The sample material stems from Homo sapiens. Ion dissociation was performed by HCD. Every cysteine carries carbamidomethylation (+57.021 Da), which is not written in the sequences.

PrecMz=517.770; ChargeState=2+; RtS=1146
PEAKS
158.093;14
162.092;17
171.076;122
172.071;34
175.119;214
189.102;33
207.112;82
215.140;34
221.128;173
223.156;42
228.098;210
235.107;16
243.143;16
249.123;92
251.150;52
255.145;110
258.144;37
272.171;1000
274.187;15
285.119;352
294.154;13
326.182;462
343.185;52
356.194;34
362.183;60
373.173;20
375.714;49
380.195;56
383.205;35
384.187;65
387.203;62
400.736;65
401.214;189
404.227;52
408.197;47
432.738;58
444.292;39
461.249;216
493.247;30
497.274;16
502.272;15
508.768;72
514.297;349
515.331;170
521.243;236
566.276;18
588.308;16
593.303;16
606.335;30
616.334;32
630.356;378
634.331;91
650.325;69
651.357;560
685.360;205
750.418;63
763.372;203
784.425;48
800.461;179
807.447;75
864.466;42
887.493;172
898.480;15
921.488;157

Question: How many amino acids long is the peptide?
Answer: Residue count: 10.

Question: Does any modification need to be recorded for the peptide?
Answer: Yes. Mods: acetylation on the N-terminus.

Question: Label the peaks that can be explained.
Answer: 175.119 y1+ +R | 272.171 y2+ +P | 401.214 y3+ +E | 514.297 y4+ +I | 651.357 y5+ +H | 326.182 y5++ | 750.418 y6+ +V | 375.714 y6++ | 807.447 y7+ +G | 404.227 y7++ | 864.466 y8+ +G | 432.738 y8++ | 921.488 y9+ +G | 461.249 y9++ | 171.076 b2+ +(+42.01)-AG | 228.098 b3+ +G | 285.119 b4+ +G | 384.187 b5+ +V | 521.243 b6+ +H | 634.331 b7+ +I | 763.372 b8+ +E | 158.093 y1-NH3+ | 255.145 y2-NH3+ | 383.205 y3-H2O+ | 497.274 y4-NH3+ | 356.194 a5+ | 606.335 a7+ | 508.768 precursor-H2O++ | 172.071 internal-GGG | 223.156 internal-HI-CO | 251.150 internal-HI | 294.154 internal-GVH | 362.183 internal-HIE-H2O | 380.195 internal-HIE

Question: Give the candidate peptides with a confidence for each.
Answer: (+42.01)-AGGGVHIEPR
Certainty: 90%

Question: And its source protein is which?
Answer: NADH dehydrogenase [ubiquinone] 1 beta subcomplex subunit 2, mitochondrial (NDUFB2, O95178), residues 34 to 43.

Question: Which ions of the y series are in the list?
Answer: y1, y2, y3, y4, y5, y6, y7, y8 and y9.

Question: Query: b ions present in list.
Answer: b2, b3, b4, b5, b6, b7 and b8.